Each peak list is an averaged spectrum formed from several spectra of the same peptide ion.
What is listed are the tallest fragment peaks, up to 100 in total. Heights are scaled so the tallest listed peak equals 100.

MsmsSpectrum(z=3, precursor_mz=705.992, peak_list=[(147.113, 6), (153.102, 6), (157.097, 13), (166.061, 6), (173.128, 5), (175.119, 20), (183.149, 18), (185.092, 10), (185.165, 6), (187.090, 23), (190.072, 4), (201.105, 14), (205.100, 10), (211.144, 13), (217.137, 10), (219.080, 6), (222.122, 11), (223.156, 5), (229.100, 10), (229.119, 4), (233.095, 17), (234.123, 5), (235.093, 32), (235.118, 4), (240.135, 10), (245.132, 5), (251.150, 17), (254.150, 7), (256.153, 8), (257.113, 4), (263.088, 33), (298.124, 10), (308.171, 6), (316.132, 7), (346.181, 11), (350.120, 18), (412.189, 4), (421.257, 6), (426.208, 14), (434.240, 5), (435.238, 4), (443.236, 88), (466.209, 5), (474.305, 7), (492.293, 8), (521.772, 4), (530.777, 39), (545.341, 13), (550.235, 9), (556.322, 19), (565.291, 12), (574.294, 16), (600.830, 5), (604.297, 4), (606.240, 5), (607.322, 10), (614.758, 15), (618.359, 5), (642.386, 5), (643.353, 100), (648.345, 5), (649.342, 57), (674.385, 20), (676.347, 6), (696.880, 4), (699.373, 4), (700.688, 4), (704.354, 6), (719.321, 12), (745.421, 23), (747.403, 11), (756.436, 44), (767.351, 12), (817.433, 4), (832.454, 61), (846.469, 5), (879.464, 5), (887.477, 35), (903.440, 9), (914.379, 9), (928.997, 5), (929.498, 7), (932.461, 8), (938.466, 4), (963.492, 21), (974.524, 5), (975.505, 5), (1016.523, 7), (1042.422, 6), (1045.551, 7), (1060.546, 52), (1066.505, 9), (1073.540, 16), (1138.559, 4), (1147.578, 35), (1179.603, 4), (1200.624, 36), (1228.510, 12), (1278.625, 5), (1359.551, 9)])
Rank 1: IHGLADC(+57.02)M(+15.99)Q(+0.98)GEMISLPGNR (firm, 99%)
Molecular formula: C86H142N26O30S3
Monoisotopic mass: 2114.9547 Da
Share of listed intensity explained: 32%
Bond coverage: 16 of 18
Species: Escherichia coli
Fragment assignments:
175.119 y(1)
222.122 y(4)^2
223.156 a(2)
251.150 b(2)
308.171 b(3)
346.181 y(3)
421.257 b(4)
426.208 y(4)-NH3
435.238 y(8)-H2O^2
443.236 y(4)
492.293 b(5)
556.322 y(5)
606.240 b(11)-H2O^2
607.322 b(6)
643.353 y(6)
756.436 y(7)
767.351 b(7)
887.477 y(8)
914.379 b(8)
1016.523 y(9)
1073.540 y(10)

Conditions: The specimen is from Escherichia coli. Peptides were fragmented with HCD.